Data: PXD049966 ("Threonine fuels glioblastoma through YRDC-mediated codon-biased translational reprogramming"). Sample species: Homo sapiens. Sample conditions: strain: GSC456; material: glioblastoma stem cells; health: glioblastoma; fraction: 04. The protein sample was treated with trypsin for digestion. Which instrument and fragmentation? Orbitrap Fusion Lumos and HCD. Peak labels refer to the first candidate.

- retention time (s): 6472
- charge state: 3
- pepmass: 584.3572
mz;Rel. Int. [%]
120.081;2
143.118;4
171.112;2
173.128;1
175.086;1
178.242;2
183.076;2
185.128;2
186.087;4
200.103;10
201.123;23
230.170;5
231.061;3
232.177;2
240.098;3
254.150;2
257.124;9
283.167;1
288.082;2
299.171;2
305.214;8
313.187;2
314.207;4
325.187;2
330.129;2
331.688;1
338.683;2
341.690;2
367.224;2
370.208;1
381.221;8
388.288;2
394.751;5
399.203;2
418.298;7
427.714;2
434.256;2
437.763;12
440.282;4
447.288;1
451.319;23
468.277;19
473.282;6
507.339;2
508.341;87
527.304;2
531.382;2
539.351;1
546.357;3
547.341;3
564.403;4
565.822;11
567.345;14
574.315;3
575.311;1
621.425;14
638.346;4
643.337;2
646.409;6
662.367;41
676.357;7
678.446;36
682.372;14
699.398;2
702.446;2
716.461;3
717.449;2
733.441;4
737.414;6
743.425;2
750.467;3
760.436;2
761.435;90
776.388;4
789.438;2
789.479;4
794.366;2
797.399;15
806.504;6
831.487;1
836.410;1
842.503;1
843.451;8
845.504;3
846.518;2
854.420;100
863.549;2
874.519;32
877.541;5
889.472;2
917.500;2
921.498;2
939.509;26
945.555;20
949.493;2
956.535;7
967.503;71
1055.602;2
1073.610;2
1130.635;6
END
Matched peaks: [(143.12, "int GI-CO"), (171.11, "int GI"), (185.13, "int IA"), (186.09, "int QG"), (200.10, "int AQ"), (257.12, "int AQG"), (299.17, "int QGI"), (305.21, "tag ion"), (313.19, "int IAQ"), (370.21, "int IAQG"), (418.30, "b(1)"), (451.32, "y(1)"), (508.34, "y(2)"), (547.34, "b(2)"), (621.43, "y(3)"), (662.37, "b(3)"), (678.45, "y(4)"), (733.44, "a(4)"), (743.43, "b(4)-H2O"), (761.44, "b(4)"), (789.48, "y(5)-NH3"), (806.50, "y(5)"), (874.52, "b(5)"), (877.54, "y(6)"), (945.56, "b(6)"), (1055.60, "b(7)-H2O"), (1073.61, "b(7)"), (1130.64, "b(8)")]
Candidate peptides:
1. [+304.2071]-IEDVIAQGIGK[+304.2071], 99%
Mods: a TMTpro tag on the N-terminus and a TMTpro tag on K11; Calculated monoisotopic mass: 1750.0486 Da; Bonds covered: 10 of 10; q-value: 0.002; Peptide ends: one end was not made by the enzyme; Order taken from the database: none